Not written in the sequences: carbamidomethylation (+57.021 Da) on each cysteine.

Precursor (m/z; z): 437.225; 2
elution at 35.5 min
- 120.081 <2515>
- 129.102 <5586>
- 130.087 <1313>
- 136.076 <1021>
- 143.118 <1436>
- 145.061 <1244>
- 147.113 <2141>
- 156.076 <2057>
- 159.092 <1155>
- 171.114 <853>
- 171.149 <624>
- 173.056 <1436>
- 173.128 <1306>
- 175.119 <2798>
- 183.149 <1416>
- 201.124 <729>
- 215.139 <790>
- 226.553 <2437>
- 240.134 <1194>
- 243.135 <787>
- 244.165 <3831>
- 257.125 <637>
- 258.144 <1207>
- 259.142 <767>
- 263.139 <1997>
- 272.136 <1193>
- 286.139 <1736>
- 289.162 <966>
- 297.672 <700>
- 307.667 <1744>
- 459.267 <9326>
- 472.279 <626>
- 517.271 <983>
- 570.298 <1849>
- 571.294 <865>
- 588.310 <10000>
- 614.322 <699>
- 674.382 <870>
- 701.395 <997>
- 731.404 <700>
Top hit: DGLEGLNR (99%)
Modified residues: none | Chemical formula: C35H60N12O14 | Share of listed intensity explained: 49% | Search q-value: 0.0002 | Protein's organism: Fervidobacterium pennivorans | Measured neutral mass: 872.435 Da
Ions assigned:
  175.119 y1
  289.162 y2
  459.267 y4
  588.310 y5
  701.395 y6
  173.056 b2
  286.139 b3
  272.136 y2-NH3
  570.298 y5-H2O
  145.061 a2
  258.144 a3
  143.118 GL-CO internal
  171.114 GL internal
  215.139 LE-CO internal
  243.135 LE internal

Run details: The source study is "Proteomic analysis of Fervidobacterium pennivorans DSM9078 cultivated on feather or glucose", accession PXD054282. Species of origin: Fervidobacterium pennivorans DSM 9078. The study asks which enzymes the thermophilic anaerobe Fervidobacterium pennivorans DSM 9078 uses to degrade chicken feather keratin. Cells were grown with feather or glucose as the sole carbon source, and both the cellular proteome and the exoproteome were analysed by label-free shotgun proteomics. Experimental condition: strain: DSM 9078; genome: CP003260. Protein digestion was performed with trypsin. Spectrometer: Orbitrap Exploris 480.